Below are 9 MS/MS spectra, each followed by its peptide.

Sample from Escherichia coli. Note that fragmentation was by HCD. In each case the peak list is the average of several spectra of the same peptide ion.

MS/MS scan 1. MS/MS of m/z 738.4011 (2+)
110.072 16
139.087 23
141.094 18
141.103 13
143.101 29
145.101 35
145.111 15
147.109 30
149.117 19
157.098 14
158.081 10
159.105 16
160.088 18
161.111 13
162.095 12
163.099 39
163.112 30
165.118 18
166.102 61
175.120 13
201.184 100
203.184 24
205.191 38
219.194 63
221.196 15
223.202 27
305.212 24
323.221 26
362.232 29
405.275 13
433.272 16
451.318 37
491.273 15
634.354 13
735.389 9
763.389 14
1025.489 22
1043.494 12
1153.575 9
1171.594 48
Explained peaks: 305.212 = tag ion, 362.232 = b1+, 405.275 = a2+, 433.272 = b2+, 451.318 = y1+, 634.354 = b4+, 735.389 = a5+, 763.389 = b5+, 1025.489 = b7+
Sequences that fit:
- (+304.21)-GASNEFDK(+304.21) - very strong
Formula: C50[13C]14H102N16[15N]2O21
Calculated mass: 1474.7877 Da

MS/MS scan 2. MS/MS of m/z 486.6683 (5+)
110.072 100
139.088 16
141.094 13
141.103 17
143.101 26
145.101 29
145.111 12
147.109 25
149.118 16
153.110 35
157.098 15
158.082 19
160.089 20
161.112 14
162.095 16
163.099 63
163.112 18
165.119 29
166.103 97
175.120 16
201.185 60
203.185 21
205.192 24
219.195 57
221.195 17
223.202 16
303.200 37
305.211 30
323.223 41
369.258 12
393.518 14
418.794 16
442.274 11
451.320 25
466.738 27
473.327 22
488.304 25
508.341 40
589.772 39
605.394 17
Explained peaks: 110.072 = Imm-H, 303.200 = y3++, 305.211 = tag ion, 393.518 = b7+++, 442.274 = b1+, 451.320 = y1+, 466.738 = b5++, 508.341 = y2+, 589.772 = b7++, 605.394 = y3+
Sequences that fit:
- (+304.21)-HTHHDMDVDK(+304.21)PGK(+304.21) - very strong
Formula: C84[13C]21H169N30[15N]3O30S
Calculated mass: 2428.3049 Da

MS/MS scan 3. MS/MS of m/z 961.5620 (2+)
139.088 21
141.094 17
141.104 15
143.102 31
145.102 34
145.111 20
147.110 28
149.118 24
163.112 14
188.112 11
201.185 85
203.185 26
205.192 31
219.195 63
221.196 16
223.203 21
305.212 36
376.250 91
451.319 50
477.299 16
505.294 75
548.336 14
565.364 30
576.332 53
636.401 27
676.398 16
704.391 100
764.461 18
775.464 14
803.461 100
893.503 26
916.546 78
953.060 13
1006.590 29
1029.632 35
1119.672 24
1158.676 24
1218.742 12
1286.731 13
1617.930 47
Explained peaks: 305.212 = tag ion, 376.250 = b1+, 451.319 = y1+, 477.299 = a2+, 505.294 = b2+, 548.336 = a3+, 565.364 = y2+, 576.332 = b3+, 636.401 = y3+, 676.398 = a4+, 704.391 = b4+, 764.461 = y4+, 775.464 = a5+, 803.461 = b5+, 893.503 = y5+, 916.546 = b6+, 953.060 = precursor-NH3++, 1006.590 = y6+, 1029.632 = b7+, 1119.672 = y7+, 1158.676 = b8+, 1218.742 = y8+, 1286.731 = b9+
Sequences that fit:
- (+304.21)-AEAQVIIEQANK(+304.21) - very strong
Formula: C70[13C]14H144N22[15N]2O26
Calculated mass: 1921.1094 Da

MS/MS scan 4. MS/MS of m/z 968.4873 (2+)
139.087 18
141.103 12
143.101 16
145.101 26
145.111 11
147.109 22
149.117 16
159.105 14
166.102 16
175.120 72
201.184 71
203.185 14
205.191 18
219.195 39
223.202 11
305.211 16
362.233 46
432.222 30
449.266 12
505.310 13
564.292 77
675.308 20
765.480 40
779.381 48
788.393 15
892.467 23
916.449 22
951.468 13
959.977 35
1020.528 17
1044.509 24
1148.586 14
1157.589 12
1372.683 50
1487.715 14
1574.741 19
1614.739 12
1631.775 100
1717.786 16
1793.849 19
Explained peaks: 175.120 = y1+, 305.211 = tag ion, 362.233 = b1+, 432.222 = y3+, 449.266 = b2+, 564.292 = b3+, 675.308 = y5+, 779.381 = b5+, 788.393 = y6+, 892.467 = b6+, 916.449 = y7+, 959.977 = precursor-NH3++, 1020.528 = b7+, 1044.509 = y8+, 1148.586 = b8+, 1157.589 = y9+, 1372.683 = y11+, 1487.715 = y12+, 1574.741 = y13+
Sequences that fit:
- (+304.21)-GSDTNIQQLNEQER - very strong
Formula: C71[13C]7H130N25[15N]O31
Calculated mass: 1934.9601 Da

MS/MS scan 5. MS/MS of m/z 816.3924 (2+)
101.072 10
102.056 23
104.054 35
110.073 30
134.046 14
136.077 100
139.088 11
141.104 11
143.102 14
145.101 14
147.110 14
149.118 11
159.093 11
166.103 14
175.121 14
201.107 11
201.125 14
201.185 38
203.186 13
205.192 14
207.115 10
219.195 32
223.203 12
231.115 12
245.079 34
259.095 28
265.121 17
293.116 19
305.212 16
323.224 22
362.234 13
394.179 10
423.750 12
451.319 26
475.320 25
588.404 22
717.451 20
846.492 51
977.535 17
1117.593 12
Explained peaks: 102.056 = Imm-E, 104.054 = Imm-M, 134.046 = y1+, 136.077 = Imm-Y, 245.079 = y2-H2O+, 259.095 = internal EE, 265.121 = internal YE-CO, 293.116 = internal YE, 305.212 = tag ion, 362.234 = b1+, 475.320 = b2+, 588.404 = b3+, 717.451 = b4+, 846.492 = b5+, 977.535 = b6+, 1117.593 = b8-H2O+
Sequences that fit:
- (+304.21)-GLIEEMASAYED - very strong
Formula: C63[13C]7H110N15[15N]O26S
Calculated mass: 1630.7703 Da

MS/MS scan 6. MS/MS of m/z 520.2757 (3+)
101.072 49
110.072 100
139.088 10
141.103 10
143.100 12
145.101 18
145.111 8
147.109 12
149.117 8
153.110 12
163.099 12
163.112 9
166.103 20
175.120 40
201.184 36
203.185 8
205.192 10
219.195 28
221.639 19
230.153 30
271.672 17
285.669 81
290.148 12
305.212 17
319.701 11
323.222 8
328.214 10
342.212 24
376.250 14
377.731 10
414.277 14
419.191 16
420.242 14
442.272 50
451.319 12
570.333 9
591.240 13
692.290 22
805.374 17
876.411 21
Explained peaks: 101.072 = Imm-Q, 110.072 = Imm-H, 175.120 = y1+, 221.639 = b1++, 285.669 = b2++, 290.148 = y2+, 305.212 = tag ion, 342.212 = b3++, 377.731 = b4++, 414.277 = a1+, 419.191 = y3+, 442.272 = b1+, 570.333 = b2+, 591.240 = y5+, 692.290 = y6+, 805.374 = y7+, 876.411 = y8+
Sequences that fit:
- (+304.21)-HQLALTGDEDR - very strong
Formula: C58[13C]7H107N20[15N]O23
Calculated mass: 1557.8054 Da

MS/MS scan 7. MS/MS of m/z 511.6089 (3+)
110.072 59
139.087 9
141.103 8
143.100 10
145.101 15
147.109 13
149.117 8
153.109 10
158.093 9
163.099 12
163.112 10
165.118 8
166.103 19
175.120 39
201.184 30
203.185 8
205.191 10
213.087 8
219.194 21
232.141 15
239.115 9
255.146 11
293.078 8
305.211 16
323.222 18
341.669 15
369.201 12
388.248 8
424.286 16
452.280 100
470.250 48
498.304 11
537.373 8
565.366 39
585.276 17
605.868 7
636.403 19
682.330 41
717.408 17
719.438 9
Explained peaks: 110.072 = Imm-H, 158.093 = y1-NH3+, 175.120 = y1+, 213.087 = internal PD, 232.141 = y2+, 239.115 = internal TH, 305.211 = tag ion, 341.669 = y6++, 369.201 = y3+, 424.286 = a1+, 452.280 = b1+, 470.250 = y4+, 537.373 = a2+, 565.366 = b2+, 585.276 = y5+, 636.403 = b3+, 682.330 = y6+, 719.438 = b4-H2O+
Sequences that fit:
- (+304.21)-FIATNPDTHGR - very strong
Formula: C60[13C]7H105N20[15N]O20
Calculated mass: 1531.8050 Da

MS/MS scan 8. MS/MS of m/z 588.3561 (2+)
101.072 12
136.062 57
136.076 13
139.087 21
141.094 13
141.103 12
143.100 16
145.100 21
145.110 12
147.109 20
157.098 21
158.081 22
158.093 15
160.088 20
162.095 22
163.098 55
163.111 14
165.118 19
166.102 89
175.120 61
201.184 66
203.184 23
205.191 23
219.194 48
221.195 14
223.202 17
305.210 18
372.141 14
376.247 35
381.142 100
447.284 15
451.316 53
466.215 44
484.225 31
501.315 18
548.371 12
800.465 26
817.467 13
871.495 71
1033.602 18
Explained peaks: 158.093 = y1-NH3+, 175.120 = y1+, 305.210 = tag ion, 376.247 = b1+, 447.284 = b2+, 501.315 = y5+, 800.465 = y8+, 817.467 = b6+
Sequences that fit:
- (+304.21)-AAVEAAIAR - very strong
Formula: C44[13C]7H90N15[15N]O15
Calculated mass: 1174.6977 Da

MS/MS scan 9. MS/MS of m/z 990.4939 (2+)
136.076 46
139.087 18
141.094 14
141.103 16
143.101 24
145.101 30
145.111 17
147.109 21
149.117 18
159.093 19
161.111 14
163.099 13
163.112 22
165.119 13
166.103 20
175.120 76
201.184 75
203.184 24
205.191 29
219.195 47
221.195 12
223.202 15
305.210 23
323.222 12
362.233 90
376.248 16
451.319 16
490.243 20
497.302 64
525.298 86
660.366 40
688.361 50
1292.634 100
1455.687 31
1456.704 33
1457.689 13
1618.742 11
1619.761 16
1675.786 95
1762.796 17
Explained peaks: 136.076 = Imm-Y, 159.093 = Imm-W, 175.120 = y1+, 305.210 = tag ion, 362.233 = b1+, 490.243 = y3+, 497.302 = a2+, 525.298 = b2+, 660.366 = a3+, 688.361 = b3+, 1292.634 = y10+, 1455.687 = y11+, 1456.704 = y11+ isotope, 1457.689 = y11+ 2nd isotope, 1618.742 = y12+, 1619.761 = y12+ isotope
Sequences that fit:
- (+304.21)-GYYPSYVLNEWER - strong
Formula: C86[13C]7H130N21[15N]O26
Calculated mass: 1978.9732 Da